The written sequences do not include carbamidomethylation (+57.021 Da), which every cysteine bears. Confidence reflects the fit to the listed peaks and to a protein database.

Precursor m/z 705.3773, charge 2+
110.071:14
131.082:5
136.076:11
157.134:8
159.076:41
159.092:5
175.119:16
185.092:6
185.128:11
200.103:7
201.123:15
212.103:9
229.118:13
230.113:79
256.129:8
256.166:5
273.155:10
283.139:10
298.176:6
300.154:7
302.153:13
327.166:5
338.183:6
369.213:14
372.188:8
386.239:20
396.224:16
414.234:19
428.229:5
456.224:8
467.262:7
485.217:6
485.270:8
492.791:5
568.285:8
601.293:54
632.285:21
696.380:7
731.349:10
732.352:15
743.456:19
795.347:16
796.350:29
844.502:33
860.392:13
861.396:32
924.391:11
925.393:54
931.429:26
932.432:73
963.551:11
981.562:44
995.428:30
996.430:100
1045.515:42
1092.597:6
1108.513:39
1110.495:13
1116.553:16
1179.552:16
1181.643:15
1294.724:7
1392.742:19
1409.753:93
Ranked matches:
* DLAEHTGVLWLR	99%
Mods: none; Calculated monoisotopic mass: 1408.7463 Da; Precursor error: -4.4 ppm; Observed mass: 1408.740 Da; Order not fixed by the main ion series: G7-L11
Ion assignments: H immonium at 110.071; W immonium at 159.092; y1 at 175.119; a2 at 201.123; b2 at 229.118; b3 at 300.154; precursor-18(2+) at 696.380; y6 at 743.456; y7 at 844.502; y8-18 at 963.551; y8 at 981.562; y9-18 at 1092.597; y10 at 1181.643; y11 at 1294.724; precursor at 1409.753

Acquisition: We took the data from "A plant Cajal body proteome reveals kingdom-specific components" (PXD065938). This one is from Nicotiana benthamiana. Experimental condition: material: leaf nuclear fractions and isolated Cajal bodies; extract: fluorescence-activated sorted nuclei and particles, crosslink reversed; method: label-free, Orbitrap Exploris 480, top20 HCD; pooled peak list. Protein digestion was performed with trypsin. Fragment peaks have been charge-reduced to 1+ wherever their charge could be determined.